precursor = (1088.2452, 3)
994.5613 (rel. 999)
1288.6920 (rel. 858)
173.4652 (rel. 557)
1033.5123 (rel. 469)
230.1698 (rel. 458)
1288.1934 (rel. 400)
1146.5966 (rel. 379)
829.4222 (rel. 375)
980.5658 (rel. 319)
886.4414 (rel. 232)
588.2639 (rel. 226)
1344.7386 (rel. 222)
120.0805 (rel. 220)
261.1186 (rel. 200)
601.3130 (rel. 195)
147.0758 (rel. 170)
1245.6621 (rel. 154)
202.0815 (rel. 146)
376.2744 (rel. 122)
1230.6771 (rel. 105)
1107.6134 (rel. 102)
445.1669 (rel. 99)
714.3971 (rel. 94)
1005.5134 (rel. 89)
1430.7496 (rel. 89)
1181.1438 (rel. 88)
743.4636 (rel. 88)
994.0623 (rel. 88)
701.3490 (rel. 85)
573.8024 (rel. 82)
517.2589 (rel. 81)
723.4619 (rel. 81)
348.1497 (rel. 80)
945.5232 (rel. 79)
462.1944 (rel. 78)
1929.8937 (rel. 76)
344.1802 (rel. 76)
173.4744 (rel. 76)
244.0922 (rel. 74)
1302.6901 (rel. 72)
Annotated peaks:
| m/z | ion |
|---|---|
| 147.0758 | y1 +Q |
| 261.1186 | y2 +N |
| 348.1497 | y3 +S |
| 462.1944 | y4 +N |
| 601.3130 | b3 +[TMT6plex]-QQD |
| 714.3971 | b4 +I |
| 829.4222 | b5 +D |
| 886.4414 | b6 +G |
| 1033.5123 | b7 +F |
| 1146.5966 | b8 +L |
| 1245.6621 | b9 +V |
| 1302.6901 | b10 +G |
| 1430.7496 | b12 +GA |
| 994.5613 | b15^2 +SLK[TMT6plex] |
| 1107.6134 | b17^2 +PE |
| 1181.1438 | b18^2 +F |
| 1230.6771 | b19^2 +V |
| 1288.1934 | b20^2 +D |
| 1344.7386 | b21^2 +I |
| 244.0922 | y2-17 |
| 445.1669 | y4-17 |
| 1005.5134 | a7 |
| 202.0815 | internal NS |
| 588.2639 | internal PEFVD |
| 701.3490 | internal PEFVDI |
| 120.0805 | Imm-F |
| 230.1698 | whole tag |
| 1288.6920 | b20^2+i |
Sequence: [TMT6plex]-QQDIDGFLVGGASLK[TMT6plex]PEFVDIINSNQ [confident, 99%]
Elemental formula: C140[13C]8H234N34[15N]2O46
Matched intensity: 80%
Source protein: Triosephosphate isomerase (CTHT_0025650, G0S613)
Location: 225-250
Observed mass: 3261.714 Da
Residues the ladder does not order: Q1-D3, G11-A12, S13-K15, P16-E17

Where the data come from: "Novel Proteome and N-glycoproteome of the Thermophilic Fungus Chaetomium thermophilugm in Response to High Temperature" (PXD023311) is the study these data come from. The sample material stems from Thermochaetoides thermophila. The sample: strain: CGMCC 3.17990; material: mycelium; medium: CCM medium; time: 3 days growth; temperature: 30, 50 and 55 °C mixed in one TMT set; fraction: 5. enzyme=trypsin. Acquisition: HCD on Q Exactive Plus.